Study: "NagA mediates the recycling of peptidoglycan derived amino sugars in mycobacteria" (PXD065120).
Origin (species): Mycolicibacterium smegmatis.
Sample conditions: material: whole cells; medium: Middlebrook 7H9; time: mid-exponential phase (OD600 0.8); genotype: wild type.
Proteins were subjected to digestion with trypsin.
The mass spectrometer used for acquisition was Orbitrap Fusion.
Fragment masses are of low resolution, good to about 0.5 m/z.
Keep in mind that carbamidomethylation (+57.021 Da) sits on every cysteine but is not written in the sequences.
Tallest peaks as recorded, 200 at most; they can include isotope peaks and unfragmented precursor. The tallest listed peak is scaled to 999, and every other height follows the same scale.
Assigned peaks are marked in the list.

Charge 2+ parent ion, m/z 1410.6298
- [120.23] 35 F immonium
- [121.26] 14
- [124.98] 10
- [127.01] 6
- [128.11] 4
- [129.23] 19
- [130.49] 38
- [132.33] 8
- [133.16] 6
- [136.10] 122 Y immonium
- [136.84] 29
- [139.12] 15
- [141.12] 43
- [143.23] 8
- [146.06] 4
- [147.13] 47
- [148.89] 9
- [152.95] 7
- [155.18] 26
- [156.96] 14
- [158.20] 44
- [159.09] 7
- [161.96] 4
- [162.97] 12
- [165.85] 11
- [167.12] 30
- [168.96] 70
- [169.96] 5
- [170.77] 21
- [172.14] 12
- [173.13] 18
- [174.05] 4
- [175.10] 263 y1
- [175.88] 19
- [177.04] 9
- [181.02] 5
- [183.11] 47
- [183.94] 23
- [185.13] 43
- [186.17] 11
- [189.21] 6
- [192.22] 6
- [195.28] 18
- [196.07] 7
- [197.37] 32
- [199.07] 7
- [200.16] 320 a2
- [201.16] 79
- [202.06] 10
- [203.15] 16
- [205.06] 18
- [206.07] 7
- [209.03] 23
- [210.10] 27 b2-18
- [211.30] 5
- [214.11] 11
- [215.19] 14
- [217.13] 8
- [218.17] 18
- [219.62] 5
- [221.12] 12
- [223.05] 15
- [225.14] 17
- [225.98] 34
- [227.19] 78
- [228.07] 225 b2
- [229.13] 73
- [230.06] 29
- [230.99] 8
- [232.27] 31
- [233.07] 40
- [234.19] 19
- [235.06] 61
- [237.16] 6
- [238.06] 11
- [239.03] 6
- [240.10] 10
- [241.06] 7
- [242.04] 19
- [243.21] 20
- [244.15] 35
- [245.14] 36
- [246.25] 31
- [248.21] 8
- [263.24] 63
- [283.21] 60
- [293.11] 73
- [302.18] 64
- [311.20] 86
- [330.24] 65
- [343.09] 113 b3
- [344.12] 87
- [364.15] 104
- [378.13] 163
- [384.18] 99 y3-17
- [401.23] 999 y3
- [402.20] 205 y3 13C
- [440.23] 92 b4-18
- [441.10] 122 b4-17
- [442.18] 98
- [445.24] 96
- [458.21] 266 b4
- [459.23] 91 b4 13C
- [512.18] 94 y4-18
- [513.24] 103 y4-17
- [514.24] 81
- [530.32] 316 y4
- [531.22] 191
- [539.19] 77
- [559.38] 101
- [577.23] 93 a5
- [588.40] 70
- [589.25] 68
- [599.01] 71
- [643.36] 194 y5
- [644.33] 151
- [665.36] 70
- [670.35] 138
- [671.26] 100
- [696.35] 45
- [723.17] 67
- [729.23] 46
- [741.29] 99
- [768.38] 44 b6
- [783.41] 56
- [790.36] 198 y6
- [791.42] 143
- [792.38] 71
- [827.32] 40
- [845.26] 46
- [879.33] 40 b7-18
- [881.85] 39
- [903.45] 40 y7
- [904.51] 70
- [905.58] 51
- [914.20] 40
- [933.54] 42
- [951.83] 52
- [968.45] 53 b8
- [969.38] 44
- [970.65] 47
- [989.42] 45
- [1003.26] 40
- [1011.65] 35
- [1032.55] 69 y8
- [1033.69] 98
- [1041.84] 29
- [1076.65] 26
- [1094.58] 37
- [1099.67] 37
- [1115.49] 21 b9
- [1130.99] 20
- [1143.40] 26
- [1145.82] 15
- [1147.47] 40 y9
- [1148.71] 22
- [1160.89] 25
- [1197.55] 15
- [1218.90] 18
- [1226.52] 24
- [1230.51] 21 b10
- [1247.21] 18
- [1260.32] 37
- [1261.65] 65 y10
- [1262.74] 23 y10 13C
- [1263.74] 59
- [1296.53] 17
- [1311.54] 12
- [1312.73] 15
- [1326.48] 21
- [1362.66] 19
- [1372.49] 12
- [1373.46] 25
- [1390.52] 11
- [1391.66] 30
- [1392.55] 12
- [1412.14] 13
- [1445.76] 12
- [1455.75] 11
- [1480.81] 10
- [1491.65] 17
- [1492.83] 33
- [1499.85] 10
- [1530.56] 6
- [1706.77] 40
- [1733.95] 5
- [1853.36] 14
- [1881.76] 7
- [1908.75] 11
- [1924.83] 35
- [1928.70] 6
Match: NIDDFYEAFDVTENDELFLEPER
Estimated confidence: 99%
PTMs: none
Molecular formula: C126H178N28O46
Mass error: +0.0 ppm
Matched intensity: 44%
Backbone bonds with an ion: 16 of 22
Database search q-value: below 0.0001
Source protein: PgPepO oligopeptidase Metallo peptidase MEROPS family M13 (MSMEI_0227, I7FCS2)
Neutral mass: 2819.245 Da